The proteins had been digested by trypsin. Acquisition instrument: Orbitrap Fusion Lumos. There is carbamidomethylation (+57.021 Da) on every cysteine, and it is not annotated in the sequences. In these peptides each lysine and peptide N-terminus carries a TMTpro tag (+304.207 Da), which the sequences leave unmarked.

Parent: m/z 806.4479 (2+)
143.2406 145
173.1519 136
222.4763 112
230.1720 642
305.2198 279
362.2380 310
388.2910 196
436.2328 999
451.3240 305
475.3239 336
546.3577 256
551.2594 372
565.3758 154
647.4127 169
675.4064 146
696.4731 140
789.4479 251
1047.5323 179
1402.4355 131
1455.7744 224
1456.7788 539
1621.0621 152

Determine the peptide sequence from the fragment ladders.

The precursor m/z of 806.4479 at charge 2+ translates to a neutral mass of 1610.881 Da.

b ions in order from the N-terminus, measured from a proton (1.007):
b1 362.2380: +361.2307 = G with the terminal +304.21
b2 475.3239: +113.0859 = L/I
b3 546.3577: +71.0338 = A
b4 675.4064: +129.0487 = E
b5 789.4479: +114.0415 = N
b7 1047.5323: +258.0844 = possibly E + E
Remainder from the last b ion to MH+ minus water: 546.35 = possibly K(+304.21) + N (order not shown)

Combined: GLAEN<258.0844><546.35>. These steps give only the mass of each gap. Read L as L or I.

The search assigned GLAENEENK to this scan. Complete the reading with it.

Gap 258.0844 -> EE (258.085)
Gap 546.35 -> NK[TMTpro] (546.345)
Whole peptide: calculated 1610.876 Da, measured 1610.881.

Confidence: 0.99
Assigned peaks: 451.3240 = y1, 565.3758 = y2, 362.2380 = b1, 475.3239 = b2, 546.3577 = b3, 675.4064 = b4, 789.4479 = b5, 1047.5323 = b7, 647.4127 = a4